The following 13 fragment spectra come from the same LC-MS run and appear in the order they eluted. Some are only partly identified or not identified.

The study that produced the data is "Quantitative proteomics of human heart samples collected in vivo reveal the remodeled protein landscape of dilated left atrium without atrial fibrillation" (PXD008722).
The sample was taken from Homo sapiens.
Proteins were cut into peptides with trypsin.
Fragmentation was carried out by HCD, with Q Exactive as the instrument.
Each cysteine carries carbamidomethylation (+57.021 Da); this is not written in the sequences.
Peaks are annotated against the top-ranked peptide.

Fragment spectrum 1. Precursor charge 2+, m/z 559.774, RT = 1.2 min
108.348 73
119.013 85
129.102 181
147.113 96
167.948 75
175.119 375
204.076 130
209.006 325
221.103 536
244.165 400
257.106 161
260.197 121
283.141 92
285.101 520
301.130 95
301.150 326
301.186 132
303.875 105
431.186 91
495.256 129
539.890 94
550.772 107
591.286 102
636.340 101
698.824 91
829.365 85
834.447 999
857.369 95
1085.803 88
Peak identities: 147.113 [y1]; 244.165 [y2]; 636.340 [y6]; 834.447 [y8]; 285.101 [b2]; 129.102 [y1-18]; 221.103 [b2-64]; 857.369 [b8-18]; 257.106 [a2]; 550.772 [parent-18^2]; 591.286 [int PTPASH]
Candidate: M[+15.9949]HPTPASHPK (favoured, 80%) / another sequence or form (outside chance, 20%)

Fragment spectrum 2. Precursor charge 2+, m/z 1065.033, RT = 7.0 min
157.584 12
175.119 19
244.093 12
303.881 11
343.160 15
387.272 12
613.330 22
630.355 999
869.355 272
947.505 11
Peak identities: no ion series assigned
Candidate: none found

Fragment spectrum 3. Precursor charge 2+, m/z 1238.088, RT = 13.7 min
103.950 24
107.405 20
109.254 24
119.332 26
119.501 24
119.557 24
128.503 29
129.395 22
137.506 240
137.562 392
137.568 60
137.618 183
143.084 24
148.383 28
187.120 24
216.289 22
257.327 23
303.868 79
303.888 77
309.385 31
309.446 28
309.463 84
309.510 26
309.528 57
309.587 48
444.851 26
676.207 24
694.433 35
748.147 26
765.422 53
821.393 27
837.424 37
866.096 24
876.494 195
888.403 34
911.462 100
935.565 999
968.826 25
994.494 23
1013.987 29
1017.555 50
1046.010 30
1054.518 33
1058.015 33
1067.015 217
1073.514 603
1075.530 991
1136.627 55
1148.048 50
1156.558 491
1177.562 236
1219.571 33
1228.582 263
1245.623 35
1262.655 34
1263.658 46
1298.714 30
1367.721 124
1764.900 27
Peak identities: no ion series assigned
Candidate: no confident match

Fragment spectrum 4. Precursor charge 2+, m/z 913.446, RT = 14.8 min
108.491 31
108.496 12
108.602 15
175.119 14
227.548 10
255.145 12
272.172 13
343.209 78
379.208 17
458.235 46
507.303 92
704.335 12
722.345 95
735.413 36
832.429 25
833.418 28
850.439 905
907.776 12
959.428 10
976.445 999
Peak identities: no ion series assigned
Candidate: unassigned

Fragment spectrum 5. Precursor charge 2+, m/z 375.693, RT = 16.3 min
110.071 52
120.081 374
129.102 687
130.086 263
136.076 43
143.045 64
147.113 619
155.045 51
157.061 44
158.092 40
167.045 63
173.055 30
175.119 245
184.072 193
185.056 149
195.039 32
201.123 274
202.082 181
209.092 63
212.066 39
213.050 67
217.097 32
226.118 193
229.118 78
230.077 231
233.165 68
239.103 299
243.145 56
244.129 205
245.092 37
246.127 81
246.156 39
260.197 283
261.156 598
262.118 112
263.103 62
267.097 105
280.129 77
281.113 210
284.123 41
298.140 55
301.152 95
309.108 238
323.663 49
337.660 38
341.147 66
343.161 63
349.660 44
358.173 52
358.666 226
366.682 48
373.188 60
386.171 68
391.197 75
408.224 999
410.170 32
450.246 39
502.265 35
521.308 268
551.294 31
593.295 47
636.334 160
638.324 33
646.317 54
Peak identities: no ion series assigned
Candidate: none found

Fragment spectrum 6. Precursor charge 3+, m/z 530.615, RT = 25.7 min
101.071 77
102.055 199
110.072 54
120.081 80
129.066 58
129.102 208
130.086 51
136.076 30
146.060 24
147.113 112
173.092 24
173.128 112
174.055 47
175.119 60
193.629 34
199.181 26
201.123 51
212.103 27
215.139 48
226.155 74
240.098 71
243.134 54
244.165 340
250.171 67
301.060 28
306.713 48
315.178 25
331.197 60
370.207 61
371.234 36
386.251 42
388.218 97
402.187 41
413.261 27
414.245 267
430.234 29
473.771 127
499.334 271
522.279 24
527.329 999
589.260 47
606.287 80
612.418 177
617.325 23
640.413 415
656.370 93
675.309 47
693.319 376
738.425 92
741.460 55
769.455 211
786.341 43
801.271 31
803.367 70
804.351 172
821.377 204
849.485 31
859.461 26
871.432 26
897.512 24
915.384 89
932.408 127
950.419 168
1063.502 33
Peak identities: no ion series assigned
Candidate: not identified

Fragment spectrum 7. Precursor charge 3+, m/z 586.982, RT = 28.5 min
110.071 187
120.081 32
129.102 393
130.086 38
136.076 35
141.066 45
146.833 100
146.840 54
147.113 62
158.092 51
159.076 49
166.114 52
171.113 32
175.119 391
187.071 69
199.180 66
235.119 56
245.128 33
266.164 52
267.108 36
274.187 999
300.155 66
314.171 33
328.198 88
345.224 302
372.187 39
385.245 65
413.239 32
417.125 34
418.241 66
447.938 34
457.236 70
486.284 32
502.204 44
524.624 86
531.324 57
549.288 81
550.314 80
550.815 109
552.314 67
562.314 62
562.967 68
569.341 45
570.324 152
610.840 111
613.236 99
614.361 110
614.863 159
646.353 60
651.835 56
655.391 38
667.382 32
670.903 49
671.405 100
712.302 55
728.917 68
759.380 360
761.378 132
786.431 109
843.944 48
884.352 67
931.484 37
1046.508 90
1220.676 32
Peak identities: 175.119 [y1]; 761.378 [y6]; 651.835 [y11^2]; 759.380 [y13^2]; 549.288 [y14^3]; 158.092 [y1-17]; 372.187 [y6-18^2]
Candidate: IKSQLEGLEESVRDR (uncertain, 55%) / another sequence or form (uncertain, 45%)

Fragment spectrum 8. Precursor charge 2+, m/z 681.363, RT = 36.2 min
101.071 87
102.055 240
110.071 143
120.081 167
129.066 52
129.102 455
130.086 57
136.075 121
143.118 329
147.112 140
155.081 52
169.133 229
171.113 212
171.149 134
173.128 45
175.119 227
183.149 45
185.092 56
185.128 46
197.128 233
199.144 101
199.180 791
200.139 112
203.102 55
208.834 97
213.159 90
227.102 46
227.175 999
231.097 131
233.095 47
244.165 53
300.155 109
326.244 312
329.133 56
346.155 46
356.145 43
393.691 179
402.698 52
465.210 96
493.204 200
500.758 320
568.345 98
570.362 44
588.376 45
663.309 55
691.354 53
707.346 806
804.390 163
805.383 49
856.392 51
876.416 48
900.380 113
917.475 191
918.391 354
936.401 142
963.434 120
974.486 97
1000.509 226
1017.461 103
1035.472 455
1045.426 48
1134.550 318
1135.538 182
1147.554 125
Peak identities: no ion series assigned
Candidate: unassigned

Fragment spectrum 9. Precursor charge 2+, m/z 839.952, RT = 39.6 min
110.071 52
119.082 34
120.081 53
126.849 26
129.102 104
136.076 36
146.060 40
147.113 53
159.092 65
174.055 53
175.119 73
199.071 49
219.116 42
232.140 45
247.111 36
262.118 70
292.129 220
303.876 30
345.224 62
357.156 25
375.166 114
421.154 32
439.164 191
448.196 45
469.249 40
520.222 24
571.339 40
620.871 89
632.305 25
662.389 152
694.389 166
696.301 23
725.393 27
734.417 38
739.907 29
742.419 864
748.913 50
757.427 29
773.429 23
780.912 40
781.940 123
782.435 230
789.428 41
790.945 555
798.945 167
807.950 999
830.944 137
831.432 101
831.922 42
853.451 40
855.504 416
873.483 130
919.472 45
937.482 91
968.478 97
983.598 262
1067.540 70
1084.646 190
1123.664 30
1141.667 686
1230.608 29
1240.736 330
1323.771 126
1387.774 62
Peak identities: no ion series assigned
Candidate: unidentified
Seems to contain ions of: FNWYVDGVEVHNAK, 2+, precursor 839.41. Ions: 147.113 [y1]; 262.118 [b2]; 448.196 [b3]; 469.249 [y4]; 853.451 [y8]; 968.478 [y9]; 1230.608 [y11]

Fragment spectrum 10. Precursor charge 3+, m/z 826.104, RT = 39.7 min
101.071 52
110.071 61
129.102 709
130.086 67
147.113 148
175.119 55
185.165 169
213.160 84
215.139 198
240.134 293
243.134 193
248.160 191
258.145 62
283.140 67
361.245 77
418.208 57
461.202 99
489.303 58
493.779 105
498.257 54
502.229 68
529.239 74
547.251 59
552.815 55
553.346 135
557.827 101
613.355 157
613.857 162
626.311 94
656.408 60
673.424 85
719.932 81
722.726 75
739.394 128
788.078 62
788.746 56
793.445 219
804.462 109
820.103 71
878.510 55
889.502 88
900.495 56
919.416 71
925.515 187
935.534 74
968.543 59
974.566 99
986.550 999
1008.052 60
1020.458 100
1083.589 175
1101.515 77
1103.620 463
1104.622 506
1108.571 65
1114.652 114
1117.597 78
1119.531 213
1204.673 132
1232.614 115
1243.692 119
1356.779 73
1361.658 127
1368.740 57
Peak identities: no ion series assigned
Candidate: unassigned

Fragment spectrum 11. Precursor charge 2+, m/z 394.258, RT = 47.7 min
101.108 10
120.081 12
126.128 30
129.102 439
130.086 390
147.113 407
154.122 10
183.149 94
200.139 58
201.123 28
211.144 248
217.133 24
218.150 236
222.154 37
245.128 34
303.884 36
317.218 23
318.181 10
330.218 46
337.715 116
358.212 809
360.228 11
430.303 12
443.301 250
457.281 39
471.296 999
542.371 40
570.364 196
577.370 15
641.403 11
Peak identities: 147.113 [y1]; 218.150 [y2]; 430.303 [y4]; 200.139 [b2]; 358.212 [b4]; 457.281 [b5]; 570.364 [b6]; 641.403 [b7]; 129.102 [y1-18]; 130.086 [y1-17]; 201.123 [y2-17]; 101.108 [a1]; 542.371 [a6]
Candidate: KAASVIAK (uncertain, 45%) / LPVIFAK (outside chance, 10%) / KEAKLAK (outside chance, 10%) / another sequence or form (outside chance, 35%)

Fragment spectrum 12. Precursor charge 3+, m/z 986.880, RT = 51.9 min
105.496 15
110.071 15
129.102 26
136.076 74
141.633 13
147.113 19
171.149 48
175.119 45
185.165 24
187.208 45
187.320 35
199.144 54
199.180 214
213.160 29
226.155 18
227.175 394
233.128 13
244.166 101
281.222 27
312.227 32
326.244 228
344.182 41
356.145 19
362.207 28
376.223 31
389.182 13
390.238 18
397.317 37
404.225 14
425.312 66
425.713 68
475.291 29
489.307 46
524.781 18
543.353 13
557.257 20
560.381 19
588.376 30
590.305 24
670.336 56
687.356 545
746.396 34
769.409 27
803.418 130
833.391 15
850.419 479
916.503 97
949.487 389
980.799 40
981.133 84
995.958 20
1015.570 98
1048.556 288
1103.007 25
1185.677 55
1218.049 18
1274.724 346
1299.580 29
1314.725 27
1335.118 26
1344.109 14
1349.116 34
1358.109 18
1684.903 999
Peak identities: no ion series assigned
Candidate: no peptide assigned

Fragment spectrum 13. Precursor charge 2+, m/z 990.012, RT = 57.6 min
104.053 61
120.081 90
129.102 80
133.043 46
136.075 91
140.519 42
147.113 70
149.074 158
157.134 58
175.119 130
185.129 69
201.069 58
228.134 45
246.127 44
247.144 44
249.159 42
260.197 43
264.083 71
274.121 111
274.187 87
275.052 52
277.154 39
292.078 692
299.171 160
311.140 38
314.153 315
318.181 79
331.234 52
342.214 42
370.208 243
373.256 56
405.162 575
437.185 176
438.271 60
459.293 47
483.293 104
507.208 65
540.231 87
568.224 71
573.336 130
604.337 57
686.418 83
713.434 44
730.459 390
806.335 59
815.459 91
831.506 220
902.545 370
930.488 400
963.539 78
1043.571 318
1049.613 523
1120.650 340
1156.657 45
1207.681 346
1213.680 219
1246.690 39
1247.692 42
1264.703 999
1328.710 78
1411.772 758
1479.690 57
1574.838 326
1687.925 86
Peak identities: no ion series assigned
Candidate: no peptide assigned